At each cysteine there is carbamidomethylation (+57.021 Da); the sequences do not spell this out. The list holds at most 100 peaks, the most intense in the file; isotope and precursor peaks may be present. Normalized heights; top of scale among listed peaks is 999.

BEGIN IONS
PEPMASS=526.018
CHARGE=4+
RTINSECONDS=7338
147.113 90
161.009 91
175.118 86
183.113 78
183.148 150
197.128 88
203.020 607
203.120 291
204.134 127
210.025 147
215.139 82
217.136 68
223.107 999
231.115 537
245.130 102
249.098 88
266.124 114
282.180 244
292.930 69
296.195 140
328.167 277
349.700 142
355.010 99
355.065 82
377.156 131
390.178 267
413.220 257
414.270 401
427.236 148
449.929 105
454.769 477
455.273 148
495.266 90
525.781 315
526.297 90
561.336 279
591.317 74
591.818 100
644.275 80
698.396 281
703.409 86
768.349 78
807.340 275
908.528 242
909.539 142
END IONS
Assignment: SYQHQYIDGTPIHFPLGK [firm, 99%]
Modified residues: none
Monoisotopic mass: 2100.0429 Da
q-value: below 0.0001
Protein's organism: Pseudomonas aeruginosa
Neutral mass: 2100.043 Da
Order not fixed by the main ion series: S1-Q5, D8-T10, P11-I12, P15-L16
Peak identities:
m/z 147.113: y_1
m/z 204.134: y_2
m/z 223.107: a_2
m/z 266.124: internal-QH
m/z 349.700: y_6 2+
m/z 414.270: y_4
m/z 454.769: y_8 2+
m/z 455.273: y_8 2+ isotope
m/z 495.266: internal-PIHF
m/z 561.336: y_5
m/z 591.317: y_11 2+
m/z 591.818: y_11 2+ isotope
m/z 644.275: b_5
m/z 698.396: y_6
m/z 807.340: b_6
m/z 908.528: y_8
m/z 909.539: y_8 isotope

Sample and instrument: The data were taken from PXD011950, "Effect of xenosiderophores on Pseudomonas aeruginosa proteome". Species: Pseudomonas aeruginosa PAO1. The sample was digested using trypsin. MS/MS acquired on Q Exactive.